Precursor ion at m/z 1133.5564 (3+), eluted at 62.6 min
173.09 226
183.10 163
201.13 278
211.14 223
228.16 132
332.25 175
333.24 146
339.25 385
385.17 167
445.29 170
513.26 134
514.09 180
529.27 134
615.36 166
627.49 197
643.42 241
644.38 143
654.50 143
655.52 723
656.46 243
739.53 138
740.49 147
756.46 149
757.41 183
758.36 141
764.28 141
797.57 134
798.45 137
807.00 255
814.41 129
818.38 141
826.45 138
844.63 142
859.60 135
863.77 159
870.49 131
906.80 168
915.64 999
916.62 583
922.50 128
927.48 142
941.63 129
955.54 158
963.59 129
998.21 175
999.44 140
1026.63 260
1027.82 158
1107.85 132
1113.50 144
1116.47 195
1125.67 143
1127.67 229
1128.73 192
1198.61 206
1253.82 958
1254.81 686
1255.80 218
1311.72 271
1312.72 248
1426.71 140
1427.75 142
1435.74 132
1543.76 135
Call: no peptide assigned

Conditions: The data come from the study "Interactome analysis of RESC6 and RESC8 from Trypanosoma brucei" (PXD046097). The analysed material came from Trypanosoma brucei. Conditions of this sample: strain: procyclic form 29-13; material: mitochondrial extract; extract: streptavidin pulldown of biotinylated proteins; genotype: RESC8-TurboID, RESC14 RNAi. Digestion of the proteins employed trypsin. The fragmentation method was HCD, and the measurements were made on Orbitrap Fusion Lumos. Low-resolution MS/MS; allow 0.5 m/z on fragment masses.